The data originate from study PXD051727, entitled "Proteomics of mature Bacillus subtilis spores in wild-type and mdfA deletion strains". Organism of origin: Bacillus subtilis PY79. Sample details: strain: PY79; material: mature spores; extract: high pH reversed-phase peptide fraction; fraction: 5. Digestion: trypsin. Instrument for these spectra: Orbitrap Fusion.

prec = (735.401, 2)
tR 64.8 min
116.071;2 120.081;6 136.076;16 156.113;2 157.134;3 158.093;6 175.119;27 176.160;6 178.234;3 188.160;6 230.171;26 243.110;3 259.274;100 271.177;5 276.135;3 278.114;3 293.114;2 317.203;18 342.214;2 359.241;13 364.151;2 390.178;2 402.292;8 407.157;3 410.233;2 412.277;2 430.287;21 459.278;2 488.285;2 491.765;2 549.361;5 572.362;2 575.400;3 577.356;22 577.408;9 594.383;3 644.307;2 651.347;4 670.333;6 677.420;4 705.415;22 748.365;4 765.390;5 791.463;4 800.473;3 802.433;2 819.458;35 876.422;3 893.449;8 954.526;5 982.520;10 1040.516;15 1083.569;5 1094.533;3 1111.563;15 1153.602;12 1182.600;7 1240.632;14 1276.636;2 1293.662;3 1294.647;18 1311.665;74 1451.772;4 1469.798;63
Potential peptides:
1. (+229.16)-SLFQNYEALR - 99%
Modified residues: a TMT 6/10/11-plex tag on the N-terminus; Formula: C64[13C]4H105N16[15N]O19; Backbone bonds with an ion: 9 of 9; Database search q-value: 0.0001; Protein: Surfactin synthase subunit 2 (srfAB, Q04747); Position in protein: 158-167; Species: Bacillus subtilis
Interpreted peaks: 120.081 imm F, 136.076 imm Y, 158.093 y1-NH3, 175.119 y1, 230.171 intact tag, 243.110 internal QN, 271.177 y2-NH3, 276.135 internal FQ, 278.114 internal NY, 293.114 internal YE, 317.203 b1, 342.214 y3-NH3, 359.241 y3, 364.151 internal YEA, 390.178 internal FQN, 402.292 a2, 407.157 internal NYE, 412.277 b2-H2O, 430.287 b2, 488.285 y4, 549.361 a3, 577.356 b3, 651.347 y5, 677.420 a4, 705.415 b4, 748.365 y6-NH3, 765.390 y6, 791.463 a5, 802.433 b5-NH3, 819.458 b5, 876.422 y7-NH3, 893.449 y7, 954.526 a6, 982.520 b6, 1040.516 y8, 1083.569 a7, 1094.533 b7-NH3, 1111.563 b7, 1153.602 y9, 1182.600 b8, 1469.798 prec